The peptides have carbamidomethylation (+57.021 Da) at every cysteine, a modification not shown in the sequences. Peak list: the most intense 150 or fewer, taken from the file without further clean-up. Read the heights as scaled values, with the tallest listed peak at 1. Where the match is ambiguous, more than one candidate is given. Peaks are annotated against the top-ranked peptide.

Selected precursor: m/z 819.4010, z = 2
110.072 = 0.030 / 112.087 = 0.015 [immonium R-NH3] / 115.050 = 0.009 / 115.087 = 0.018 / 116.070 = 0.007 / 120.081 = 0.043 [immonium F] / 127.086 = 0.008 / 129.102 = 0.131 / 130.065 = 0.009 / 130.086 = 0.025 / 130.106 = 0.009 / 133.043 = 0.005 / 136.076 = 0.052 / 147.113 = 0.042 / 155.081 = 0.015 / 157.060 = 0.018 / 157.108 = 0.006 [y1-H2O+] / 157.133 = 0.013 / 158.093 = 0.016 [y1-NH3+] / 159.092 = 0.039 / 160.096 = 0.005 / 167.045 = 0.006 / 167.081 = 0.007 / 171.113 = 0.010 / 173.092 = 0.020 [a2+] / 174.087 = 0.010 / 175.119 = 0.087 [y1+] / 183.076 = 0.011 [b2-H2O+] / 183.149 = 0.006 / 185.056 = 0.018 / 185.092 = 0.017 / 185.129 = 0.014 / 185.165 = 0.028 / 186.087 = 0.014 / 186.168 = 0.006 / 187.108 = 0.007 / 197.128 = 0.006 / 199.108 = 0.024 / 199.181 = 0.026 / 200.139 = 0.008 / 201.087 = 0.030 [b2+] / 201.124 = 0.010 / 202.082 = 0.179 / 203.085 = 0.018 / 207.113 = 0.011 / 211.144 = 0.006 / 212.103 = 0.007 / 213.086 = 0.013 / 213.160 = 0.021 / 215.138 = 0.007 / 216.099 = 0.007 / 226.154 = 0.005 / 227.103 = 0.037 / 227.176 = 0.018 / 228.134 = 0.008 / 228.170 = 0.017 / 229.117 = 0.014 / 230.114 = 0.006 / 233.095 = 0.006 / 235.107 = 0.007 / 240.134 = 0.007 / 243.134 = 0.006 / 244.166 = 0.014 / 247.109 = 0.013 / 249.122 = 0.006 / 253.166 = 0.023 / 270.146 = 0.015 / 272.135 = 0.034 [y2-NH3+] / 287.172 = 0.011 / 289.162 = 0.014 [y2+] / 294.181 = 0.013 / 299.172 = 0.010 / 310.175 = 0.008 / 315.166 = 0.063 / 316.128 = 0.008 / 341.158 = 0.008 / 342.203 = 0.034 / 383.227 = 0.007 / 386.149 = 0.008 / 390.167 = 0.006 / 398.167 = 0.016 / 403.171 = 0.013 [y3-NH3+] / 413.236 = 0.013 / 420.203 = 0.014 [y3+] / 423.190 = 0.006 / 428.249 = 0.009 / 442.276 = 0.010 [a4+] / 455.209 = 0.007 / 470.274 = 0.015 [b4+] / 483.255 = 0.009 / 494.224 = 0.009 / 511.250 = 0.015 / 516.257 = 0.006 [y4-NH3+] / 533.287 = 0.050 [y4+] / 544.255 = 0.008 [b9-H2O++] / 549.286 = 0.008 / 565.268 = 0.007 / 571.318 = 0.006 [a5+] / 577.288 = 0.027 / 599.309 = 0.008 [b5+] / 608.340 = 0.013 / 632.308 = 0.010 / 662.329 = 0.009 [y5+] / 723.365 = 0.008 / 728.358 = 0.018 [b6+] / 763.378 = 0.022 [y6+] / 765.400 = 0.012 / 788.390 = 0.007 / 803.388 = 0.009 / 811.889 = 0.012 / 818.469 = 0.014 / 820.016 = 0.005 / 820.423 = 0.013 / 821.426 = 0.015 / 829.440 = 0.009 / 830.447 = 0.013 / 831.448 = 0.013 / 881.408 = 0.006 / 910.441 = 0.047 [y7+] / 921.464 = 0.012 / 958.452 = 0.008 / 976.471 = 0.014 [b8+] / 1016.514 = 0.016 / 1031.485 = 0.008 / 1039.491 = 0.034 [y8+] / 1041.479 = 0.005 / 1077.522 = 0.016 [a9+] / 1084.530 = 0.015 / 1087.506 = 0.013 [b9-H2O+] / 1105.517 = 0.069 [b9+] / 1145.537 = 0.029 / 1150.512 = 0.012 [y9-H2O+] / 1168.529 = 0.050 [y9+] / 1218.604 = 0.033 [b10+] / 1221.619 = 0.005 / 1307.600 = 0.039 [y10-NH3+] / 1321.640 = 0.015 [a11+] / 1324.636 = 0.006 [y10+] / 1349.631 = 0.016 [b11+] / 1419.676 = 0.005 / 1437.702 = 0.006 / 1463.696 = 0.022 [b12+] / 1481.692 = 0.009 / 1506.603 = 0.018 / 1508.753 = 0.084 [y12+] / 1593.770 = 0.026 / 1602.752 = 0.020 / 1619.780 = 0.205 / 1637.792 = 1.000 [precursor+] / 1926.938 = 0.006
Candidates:
- EALREEFTELMNR, 99%
Modifications: none; Chemical formula: C69H112N20O24S; Mass error: -0.3 ppm; Observed mass: 1636.787 Da; Order taken from the database: none

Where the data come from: Organisms in this study: Spodoptera frugiperda and Trichoplusia ni. Sample details: strain: Sf21; material: cells; extract: tryptic peptides, high pH reversed-phase prefractionated; method: MaxQuant Andromeda peak list, HCD FTMS. Cleavage enzyme: trypsin. Processing: isotope clusters collapsed and converted to charge 1; other peaks left as measured.